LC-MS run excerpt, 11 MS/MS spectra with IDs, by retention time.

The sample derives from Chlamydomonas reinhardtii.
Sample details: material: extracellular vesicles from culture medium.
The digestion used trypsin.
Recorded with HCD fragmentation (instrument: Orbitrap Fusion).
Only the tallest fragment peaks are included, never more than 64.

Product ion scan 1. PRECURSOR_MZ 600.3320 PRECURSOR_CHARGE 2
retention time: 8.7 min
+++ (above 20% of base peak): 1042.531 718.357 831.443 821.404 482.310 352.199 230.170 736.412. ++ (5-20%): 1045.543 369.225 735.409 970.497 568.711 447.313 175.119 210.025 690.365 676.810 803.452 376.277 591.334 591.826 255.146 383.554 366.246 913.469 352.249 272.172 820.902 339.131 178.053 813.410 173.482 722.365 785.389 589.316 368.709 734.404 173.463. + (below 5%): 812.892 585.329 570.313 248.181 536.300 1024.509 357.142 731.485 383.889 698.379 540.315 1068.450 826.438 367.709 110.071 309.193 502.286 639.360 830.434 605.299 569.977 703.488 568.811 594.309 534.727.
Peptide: [+229.1629]-GSQSELPPR - 99%
Bond coverage: 8 of 8; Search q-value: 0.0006
Fragment assignments: {"y1": 175.119, "cleaved tag": 230.170, "y2-NH3": 255.146, "y2": 272.172, "y3-NH3": 352.199, "y3": 369.225, "y4": 482.310, "b3": 502.286, "b4": 589.316, "precursor-H2O(2+)": 591.334, "precursor-NH3(2+)": 591.826, "a5": 690.365, "y6": 698.379, "b5": 718.357, "a6": 803.452, "y7": 826.438, "b6": 831.443, "y8": 913.469}

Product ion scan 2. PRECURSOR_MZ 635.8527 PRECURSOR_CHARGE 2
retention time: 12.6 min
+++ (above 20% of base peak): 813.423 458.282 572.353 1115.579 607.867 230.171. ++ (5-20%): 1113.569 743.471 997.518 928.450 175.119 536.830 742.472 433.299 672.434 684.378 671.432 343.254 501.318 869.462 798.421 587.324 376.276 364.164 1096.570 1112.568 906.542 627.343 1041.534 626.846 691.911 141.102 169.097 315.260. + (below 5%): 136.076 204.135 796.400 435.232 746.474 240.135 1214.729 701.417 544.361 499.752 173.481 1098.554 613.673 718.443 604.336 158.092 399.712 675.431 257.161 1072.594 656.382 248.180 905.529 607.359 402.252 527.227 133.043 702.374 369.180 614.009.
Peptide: [+229.1629]-LDPENAQVR - 99%
Bond coverage: 7 of 8; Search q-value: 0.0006
Fragment assignments: {"y1-NH3": 158.092, "y1": 175.119, "cleaved tag": 230.171, "y2-NH3": 257.161, "a1": 315.260, "b1": 343.254, "b2": 458.282, "y5": 587.324, "precursor-H2O(2+)": 626.846, "precursor-NH3(2+)": 627.343, "a4": 656.382, "b4": 684.378, "y7-NH3": 796.400, "b5": 798.421, "y7": 813.423, "b6": 869.462, "y8": 928.450, "b7": 997.518}

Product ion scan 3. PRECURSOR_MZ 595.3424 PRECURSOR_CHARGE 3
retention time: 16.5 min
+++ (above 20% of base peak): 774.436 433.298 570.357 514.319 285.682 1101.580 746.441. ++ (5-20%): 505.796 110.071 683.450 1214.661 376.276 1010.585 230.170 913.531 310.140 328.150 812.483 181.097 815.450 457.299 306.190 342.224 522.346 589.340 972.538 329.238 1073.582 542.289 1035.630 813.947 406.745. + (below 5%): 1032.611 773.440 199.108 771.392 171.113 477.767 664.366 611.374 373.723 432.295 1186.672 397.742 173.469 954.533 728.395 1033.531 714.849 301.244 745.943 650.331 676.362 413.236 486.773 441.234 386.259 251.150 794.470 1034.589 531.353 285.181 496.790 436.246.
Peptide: [+229.1629]-VGAGPYPTEIHGK[+229.1629] - 99%
Bond coverage: 12 of 12; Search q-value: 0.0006
Fragment assignments: {"H immonium": 110.071, "int PT-CO": 171.113, "int PT-H2O": 181.097, "int PT": 199.108, "cleaved tag": 230.170, "int IH": 251.150, "y3(2+)": 285.682, "a1": 301.244, "int PTE-H2O": 310.140, "int PTE": 328.150, "b1": 329.238, "y4(2+)": 342.224, "y1": 376.276, "b2": 386.259, "y5-H2O(2+)": 397.742, "y5(2+)": 406.745, "y2": 433.298, "int PTEI": 441.234, "b3": 457.299, "y7-H2O(2+)": 496.790, "y7(2+)": 505.796, "b4": 514.319, "y3": 570.357, "precursor-H2O(3+)": 589.340, "b5": 611.374, "y10(2+)": 664.366, "b11(2+)": 676.362, "y12(2+)": 728.395, "a6": 746.441, "b6": 774.436, "y5-H2O": 794.470, "y5": 812.483, "y6": 913.531, "b8-H2O": 954.533, "b8": 972.538, "y7": 1010.585, "a9": 1073.582, "b9": 1101.580, "a10": 1186.672, "b10": 1214.661}

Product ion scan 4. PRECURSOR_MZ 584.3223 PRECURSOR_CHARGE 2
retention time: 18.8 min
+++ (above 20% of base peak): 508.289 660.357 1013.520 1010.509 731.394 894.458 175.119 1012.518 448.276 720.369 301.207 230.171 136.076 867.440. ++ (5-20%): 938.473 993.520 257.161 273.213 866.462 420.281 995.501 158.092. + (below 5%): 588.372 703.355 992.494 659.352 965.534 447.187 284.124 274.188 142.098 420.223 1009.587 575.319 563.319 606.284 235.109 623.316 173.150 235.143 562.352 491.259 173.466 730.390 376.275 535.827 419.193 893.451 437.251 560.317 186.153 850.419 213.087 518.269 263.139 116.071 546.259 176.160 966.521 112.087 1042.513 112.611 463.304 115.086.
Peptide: [+229.1629]-AFPDAYVR - 99%
Bond coverage: 7 of 7; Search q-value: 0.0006
Fragment assignments: {"R-NH3 immonium": 112.087, "Y immonium": 136.076, "y1-NH3": 158.092, "y1": 175.119, "int PD": 213.087, "cleaved tag": 230.171, "int AY": 235.109, "int YV-CO": 235.143, "y2-NH3": 257.161, "int YV": 263.139, "a1": 273.213, "y2": 274.188, "int PDA": 284.124, "b1": 301.207, "y3-NH3": 420.223, "a2": 420.281, "y3": 437.251, "int PDAY": 447.187, "b2": 448.276, "y4-NH3": 491.259, "y4": 508.289, "int PDAYV": 546.259, "precursor-H2O(2+)": 575.319, "y5-NH3": 606.284, "y5": 623.316, "b4": 660.357, "y6": 720.369, "b5": 731.394, "y7-NH3": 850.419, "a6": 866.462, "y7": 867.440, "b6": 894.458, "a7": 965.534, "b7": 993.520}

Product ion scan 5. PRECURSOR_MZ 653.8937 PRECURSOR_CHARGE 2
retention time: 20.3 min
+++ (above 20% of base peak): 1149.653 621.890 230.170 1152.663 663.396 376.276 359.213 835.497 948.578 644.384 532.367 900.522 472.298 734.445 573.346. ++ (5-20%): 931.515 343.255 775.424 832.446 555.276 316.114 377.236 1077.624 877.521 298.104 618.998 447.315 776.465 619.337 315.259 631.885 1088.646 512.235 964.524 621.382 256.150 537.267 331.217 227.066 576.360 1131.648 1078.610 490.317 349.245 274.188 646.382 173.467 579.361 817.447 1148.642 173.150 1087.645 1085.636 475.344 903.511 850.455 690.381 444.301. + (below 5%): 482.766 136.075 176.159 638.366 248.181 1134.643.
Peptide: [+229.1629]-ELTAMGVK[+229.1629] - 99%
Bond coverage: 7 of 7; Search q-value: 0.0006
Fragment assignments: {"cleaved tag": 230.170, "a1": 331.217, "b1": 359.213, "y1": 376.276, "a2": 444.301, "b2": 472.298, "y2": 475.344, "y3": 532.367, "b3": 573.346, "b4": 644.384, "y4-NH3": 646.382, "y5": 734.445, "b5": 775.424, "b6": 832.446, "y6": 835.497, "b7": 931.515, "y7": 948.578}

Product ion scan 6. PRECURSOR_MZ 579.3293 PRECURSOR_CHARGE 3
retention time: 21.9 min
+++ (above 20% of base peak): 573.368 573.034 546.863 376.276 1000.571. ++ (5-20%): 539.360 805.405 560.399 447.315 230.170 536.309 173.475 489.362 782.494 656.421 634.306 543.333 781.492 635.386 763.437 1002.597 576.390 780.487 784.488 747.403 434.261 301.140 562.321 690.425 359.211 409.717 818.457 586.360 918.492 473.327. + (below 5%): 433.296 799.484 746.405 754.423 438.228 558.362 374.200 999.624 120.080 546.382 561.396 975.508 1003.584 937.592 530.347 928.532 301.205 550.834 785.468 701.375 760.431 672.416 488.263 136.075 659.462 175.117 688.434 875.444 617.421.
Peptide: [+229.1629]-QGFQDIGANSIK[+229.1629] - 90%
Bond coverage: 8 of 11; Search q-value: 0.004
Fragment assignments: {"F immonium": 120.080, "cleaved tag": 230.170, "y1": 376.276, "y2": 489.362, "b3": 562.321, "y3": 576.390, "y4-H2O": 672.416, "y4": 690.425, "b5": 805.405, "b6": 918.492, "b7": 975.508}

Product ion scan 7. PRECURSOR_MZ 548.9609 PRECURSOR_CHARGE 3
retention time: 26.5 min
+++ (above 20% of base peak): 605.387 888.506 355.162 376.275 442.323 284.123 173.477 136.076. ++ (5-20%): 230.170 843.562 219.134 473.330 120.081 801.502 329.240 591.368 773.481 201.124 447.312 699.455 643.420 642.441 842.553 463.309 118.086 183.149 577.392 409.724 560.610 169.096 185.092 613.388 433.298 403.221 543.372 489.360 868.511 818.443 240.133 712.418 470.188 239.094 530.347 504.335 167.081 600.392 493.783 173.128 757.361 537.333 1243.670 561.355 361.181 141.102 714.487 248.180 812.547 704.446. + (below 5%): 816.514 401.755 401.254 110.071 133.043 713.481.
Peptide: [+229.1629]-VLYPADPAADPSTV - 99%
Bond coverage: 8 of 13; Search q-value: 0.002
Fragment assignments: {"y1": 118.086, "Y immonium": 136.076, "y2-H2O": 201.124, "y2": 219.134, "cleaved tag": 230.170, "int PAA": 240.133, "int PAD": 284.123, "b1": 329.240, "int ADPA": 355.162, "y4": 403.221, "b2": 442.323, "a3": 577.392, "b3": 605.387, "y8": 757.361, "b5": 773.481, "b6": 888.506}

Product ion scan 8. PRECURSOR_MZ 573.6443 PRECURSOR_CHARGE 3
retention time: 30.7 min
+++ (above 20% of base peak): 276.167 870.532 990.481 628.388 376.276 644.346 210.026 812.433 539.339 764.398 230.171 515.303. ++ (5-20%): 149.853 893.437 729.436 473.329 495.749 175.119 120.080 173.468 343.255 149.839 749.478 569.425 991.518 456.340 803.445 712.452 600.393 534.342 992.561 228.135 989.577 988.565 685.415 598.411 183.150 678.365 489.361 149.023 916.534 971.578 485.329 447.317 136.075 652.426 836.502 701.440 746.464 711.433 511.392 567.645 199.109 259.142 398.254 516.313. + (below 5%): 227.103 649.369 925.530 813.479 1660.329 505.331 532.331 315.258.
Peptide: [+229.1629]-DLGLTPEDDFVLR - 98%
Bond coverage: 8 of 12; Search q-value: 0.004
Fragment assignments: {"F immonium": 120.080, "y1": 175.119, "cleaved tag": 230.171, "y8(2+)": 495.749, "b3": 515.303, "y4": 534.342, "precursor-H2O(3+)": 567.645, "a4": 600.393, "b4": 628.388, "y5": 649.369, "a5": 701.440, "b5": 729.436, "y6": 764.398, "y7": 893.437, "y8": 990.481}

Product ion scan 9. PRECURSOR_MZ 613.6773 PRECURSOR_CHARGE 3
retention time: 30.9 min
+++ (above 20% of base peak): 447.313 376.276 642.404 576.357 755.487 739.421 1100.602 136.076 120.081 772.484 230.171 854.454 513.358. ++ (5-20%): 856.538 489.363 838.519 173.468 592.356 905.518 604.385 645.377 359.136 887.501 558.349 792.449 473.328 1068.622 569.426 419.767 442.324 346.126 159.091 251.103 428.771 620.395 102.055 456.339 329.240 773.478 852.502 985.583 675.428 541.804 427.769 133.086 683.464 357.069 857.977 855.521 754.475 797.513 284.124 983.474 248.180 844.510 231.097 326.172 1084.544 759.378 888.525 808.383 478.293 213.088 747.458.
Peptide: [+229.1629]-VIAELTEDYEAK[+229.1629] - 99%
Bond coverage: 11 of 11; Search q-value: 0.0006
Fragment assignments: {"E immonium": 102.055, "Y immonium": 136.076, "int TE-H2O": 213.088, "cleaved tag": 230.171, "int TE": 231.097, "b1": 329.240, "int TED": 346.126, "y1": 376.276, "b2": 442.324, "y2": 447.313, "b3": 513.358, "y3-H2O": 558.349, "y3": 576.357, "b4": 642.404, "y4": 739.421, "b5": 755.487, "b6-H2O": 838.519, "y5": 854.454, "b6": 856.538, "b7": 985.583, "y7": 1084.544, "b8": 1100.602}

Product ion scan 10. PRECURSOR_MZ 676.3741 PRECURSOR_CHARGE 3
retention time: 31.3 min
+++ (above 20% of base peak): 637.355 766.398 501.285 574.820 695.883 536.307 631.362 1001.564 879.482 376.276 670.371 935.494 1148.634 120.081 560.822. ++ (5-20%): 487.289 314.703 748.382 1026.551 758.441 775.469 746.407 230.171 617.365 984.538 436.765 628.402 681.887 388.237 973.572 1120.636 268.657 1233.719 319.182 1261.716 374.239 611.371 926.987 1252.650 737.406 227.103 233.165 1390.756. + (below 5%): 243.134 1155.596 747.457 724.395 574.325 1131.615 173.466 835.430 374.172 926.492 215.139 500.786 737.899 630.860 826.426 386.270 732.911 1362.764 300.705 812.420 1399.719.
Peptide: [+229.1629]-RLEFPEFLETC[+57.0215]K[+229.1629] - 99%
Bond coverage: 10 of 11; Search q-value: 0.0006
Fragment assignments: {"F immonium": 120.081, "int LE-CO": 215.139, "int PE": 227.103, "cleaved tag": 230.171, "int LE": 243.134, "y2(2+)": 268.657, "b3(2+)": 314.703, "y3(2+)": 319.182, "int EFP": 374.172, "y1": 376.276, "b1": 386.270, "b4(2+)": 388.237, "b5(2+)": 436.765, "b6(2+)": 501.285, "y2": 536.307, "b7(2+)": 574.820, "b3-NH3": 611.371, "b3": 628.402, "b8(2+)": 631.362, "y3": 637.355, "precursor-H2O(3+)": 670.371, "b9(2+)": 695.883, "b10-H2O(2+)": 737.406, "b10-NH3(2+)": 737.899, "b10(2+)": 746.407, "y4-H2O": 748.382, "b4-NH3": 758.441, "y4": 766.398, "b4": 775.469, "y11-H2O(2+)": 812.420, "b11(2+)": 826.426, "y5": 879.482, "a6": 973.572, "b6-NH3": 984.538, "b6": 1001.564, "y6": 1026.551, "a7": 1120.636, "b7-NH3": 1131.615, "b7": 1148.634, "y7": 1155.596, "a8": 1233.719, "y8": 1252.650, "b8": 1261.716, "a9": 1362.764, "b9": 1390.756, "y9": 1399.719}

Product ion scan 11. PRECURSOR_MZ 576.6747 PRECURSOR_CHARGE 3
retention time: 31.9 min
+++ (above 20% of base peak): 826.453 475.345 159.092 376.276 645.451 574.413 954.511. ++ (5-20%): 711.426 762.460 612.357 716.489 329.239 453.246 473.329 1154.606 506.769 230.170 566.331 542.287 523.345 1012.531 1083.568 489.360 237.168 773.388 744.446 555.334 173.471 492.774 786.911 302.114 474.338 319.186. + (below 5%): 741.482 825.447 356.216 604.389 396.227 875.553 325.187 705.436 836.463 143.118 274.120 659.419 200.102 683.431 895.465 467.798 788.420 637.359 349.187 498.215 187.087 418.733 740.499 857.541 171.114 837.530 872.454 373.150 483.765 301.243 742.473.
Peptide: [+229.1629]-VPEGVDWAAVVK[+229.1629] - 99%
Bond coverage: 10 of 11; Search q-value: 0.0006
Fragment assignments: {"int AV-CO": 143.118, "W immonium": 159.092, "int AV": 171.114, "cleaved tag": 230.170, "int DW-CO": 274.120, "a1": 301.243, "int DW": 302.114, "b1": 329.239, "int DWA": 373.150, "y1": 376.276, "y2": 475.345, "b3": 555.334, "y3": 574.413, "b4": 612.357, "y4": 645.451, "a5": 683.431, "b5": 711.426, "y5": 716.489, "b6": 826.453, "b7": 1012.531, "b8": 1083.568, "b9": 1154.606}